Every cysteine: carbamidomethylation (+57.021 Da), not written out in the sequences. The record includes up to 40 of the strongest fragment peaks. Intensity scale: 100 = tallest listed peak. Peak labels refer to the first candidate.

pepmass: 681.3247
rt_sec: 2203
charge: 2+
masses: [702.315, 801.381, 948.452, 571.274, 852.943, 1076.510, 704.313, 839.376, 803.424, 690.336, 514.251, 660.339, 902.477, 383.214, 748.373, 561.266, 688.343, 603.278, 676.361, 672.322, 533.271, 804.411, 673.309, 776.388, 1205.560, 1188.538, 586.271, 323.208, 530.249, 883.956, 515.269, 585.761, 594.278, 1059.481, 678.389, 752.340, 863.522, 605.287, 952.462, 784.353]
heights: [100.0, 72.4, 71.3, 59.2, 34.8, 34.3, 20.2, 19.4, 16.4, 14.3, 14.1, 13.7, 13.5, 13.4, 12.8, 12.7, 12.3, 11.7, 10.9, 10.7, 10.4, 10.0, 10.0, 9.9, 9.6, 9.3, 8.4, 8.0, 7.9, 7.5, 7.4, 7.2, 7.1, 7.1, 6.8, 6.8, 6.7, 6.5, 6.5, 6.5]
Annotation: y3 (383.214), y4 (514.251), y5 (571.274), y6 (702.315), y7 (801.381), y8 (948.452), y9 (1076.510), y10 (1205.560), y10^2 (603.278), b5 (561.266), b6 (660.339), b11^2 (594.278), y7-NH3 (784.353), y9-NH3 (1059.481), y9-NH3^2 (530.249), y10-NH3 (1188.538), b11-NH3^2 (585.761), a5 (533.271), prec-H2O^2 (672.322)
Call: GVEQFVMGMAHR (very high, 99%)
Modifications: none
Formula: C58H92N18O16S2
Explained intensity: 66%
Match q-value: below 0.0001
Observed mass: 1360.635 Da

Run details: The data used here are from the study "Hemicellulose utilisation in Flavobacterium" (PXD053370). The sample under study is from Flavobacterium sp. F52. The sample: material: whole cells; medium: minimal A medium with glucose. Proteins were digested with trypsin. Instrument | Orbitrap Fusion.